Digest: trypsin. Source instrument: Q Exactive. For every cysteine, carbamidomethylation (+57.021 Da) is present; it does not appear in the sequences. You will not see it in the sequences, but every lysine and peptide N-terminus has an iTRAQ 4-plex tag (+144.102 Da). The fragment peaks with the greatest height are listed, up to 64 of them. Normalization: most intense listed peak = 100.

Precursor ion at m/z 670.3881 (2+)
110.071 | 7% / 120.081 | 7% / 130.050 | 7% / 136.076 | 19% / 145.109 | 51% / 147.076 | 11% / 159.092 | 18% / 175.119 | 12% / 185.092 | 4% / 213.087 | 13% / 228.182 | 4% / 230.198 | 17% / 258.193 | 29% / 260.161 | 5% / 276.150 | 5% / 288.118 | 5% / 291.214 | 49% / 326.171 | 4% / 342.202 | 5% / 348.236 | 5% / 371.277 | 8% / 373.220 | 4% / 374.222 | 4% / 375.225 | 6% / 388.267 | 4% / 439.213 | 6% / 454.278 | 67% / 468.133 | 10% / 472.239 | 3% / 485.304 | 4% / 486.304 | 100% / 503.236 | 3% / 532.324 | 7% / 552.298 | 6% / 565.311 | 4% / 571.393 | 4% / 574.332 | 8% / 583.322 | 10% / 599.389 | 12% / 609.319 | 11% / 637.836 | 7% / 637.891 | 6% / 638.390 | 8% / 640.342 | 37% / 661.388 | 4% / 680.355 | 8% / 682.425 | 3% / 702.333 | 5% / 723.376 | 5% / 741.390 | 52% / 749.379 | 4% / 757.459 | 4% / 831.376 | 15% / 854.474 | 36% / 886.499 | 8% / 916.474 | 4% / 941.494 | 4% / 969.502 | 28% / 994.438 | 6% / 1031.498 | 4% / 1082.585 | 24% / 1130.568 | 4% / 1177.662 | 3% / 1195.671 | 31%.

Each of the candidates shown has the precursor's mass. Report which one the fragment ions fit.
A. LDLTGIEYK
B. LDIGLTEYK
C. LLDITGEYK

C = LLDITGEYK.

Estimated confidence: firm
Ions assigned:
486.304	b3
454.278	y2
741.390	y5
145.109	cleaved tag
291.214	y1
640.342	y4
854.474	y6
258.193	b1
969.502	y7
1082.585	y8
136.076	imm. Y
230.198	a1
599.389	b4
583.322	y3
371.277	b2
886.499	b7
288.118	TGE internal
723.376	y5-18
342.202	LDI internal
571.393	a4
661.388	p-18^2
757.459	b6
565.311	y3-18
682.425	b5-18